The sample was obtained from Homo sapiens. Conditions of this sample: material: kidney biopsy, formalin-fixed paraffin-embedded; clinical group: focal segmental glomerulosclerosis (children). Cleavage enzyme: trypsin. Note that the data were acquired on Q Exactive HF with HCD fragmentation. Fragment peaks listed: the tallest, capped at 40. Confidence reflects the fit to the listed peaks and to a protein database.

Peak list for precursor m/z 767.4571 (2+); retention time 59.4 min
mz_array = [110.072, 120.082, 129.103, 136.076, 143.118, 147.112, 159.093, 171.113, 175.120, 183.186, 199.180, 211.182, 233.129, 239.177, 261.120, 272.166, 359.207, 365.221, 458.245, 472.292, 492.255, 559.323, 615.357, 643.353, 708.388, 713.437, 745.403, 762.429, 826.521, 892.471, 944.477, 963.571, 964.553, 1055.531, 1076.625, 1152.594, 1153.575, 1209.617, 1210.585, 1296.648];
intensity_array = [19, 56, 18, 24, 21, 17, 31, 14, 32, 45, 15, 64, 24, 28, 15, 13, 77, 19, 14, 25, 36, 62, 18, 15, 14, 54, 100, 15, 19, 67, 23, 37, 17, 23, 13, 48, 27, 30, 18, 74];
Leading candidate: TAVWLHIPILQSR [strong]
Molecular formula: C72H116N20O17; Error: +11.0 ppm; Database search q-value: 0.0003; Source protein: Nucleoside diphosphate-linked moiety X motif 6 (NUDT6, P53370); Organism: Homo sapiens; Measured neutral mass: 1532.900 Da; Order taken from the database: T1-V3, P8-S12
Peak identities:
ion	m/z
imm(H)	110.07
imm(W)	159.09
y1	175.12
b3	272.17
b4	458.25
b6	708.39
y6	713.44
y7	826.52
y8	963.57